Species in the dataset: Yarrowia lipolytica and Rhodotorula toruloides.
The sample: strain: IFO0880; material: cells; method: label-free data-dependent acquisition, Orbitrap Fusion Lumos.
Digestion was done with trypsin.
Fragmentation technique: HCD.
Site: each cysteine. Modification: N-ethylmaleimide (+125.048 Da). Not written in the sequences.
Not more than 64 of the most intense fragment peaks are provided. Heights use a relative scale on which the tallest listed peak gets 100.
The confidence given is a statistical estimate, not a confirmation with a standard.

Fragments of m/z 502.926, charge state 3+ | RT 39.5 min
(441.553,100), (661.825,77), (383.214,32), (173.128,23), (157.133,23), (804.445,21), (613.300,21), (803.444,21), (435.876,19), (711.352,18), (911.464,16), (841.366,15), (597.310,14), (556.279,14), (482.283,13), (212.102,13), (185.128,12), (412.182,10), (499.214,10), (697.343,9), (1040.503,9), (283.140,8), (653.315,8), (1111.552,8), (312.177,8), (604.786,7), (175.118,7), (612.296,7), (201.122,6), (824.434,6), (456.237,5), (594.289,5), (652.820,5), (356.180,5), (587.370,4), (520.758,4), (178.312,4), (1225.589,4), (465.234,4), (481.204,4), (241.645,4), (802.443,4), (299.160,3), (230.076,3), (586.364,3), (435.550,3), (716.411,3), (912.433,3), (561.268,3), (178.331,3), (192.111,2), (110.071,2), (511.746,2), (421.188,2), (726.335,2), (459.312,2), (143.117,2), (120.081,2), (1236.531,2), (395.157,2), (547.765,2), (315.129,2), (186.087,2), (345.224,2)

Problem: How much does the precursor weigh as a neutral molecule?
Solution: 1505.756 Da, i.e. (m/z − 1.00728) × 3.

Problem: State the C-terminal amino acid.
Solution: Arginine, written R.

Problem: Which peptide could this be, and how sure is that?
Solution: LAPNAESLNDVAHR
Confidence: secure
Next best: none close

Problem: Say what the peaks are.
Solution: 110.071 is imm(H) | 157.133 is a(2) | 173.128 is int(SL-CO) | 175.118 is y(1) | 185.128 is b(2) | 186.087 is int(NA) | 192.111 is y(3) 2+ | 201.122 is int(SL) | 212.102 is int(PN) | 230.076 is int(ND) | 241.645 is y(4) 2+ | 283.140 is int(APN) | 299.160 is y(5) 2+ | 312.177 is y(2) | 315.129 is int(NAE) | 356.180 is y(6) 2+ | 383.214 is y(3) | 412.182 is int(PNAE) | 441.553 is y(12) 3+ | 456.237 is y(8) 2+ | 465.234 is y(13) 3+ | 482.283 is y(4) | 499.214 is int(PNAES) | 520.758 is y(9) 2+ | 547.765 is y(10)-NH3 2+ | 556.279 is y(10) 2+ | 597.310 is y(5) | 604.786 is y(11)-NH3 2+ | 612.296 is int(PNAESL) | 613.300 is y(11) 2+ | 652.820 is y(12)-H2O 2+ | 653.315 is y(12)-NH3 2+ | 661.825 is y(12) 2+ | 697.343 is y(13) 2+ | 711.352 is y(6) | 824.434 is y(7) | 911.464 is y(8) | 1040.503 is y(9) | 1111.552 is y(10) | 1225.589 is y(11)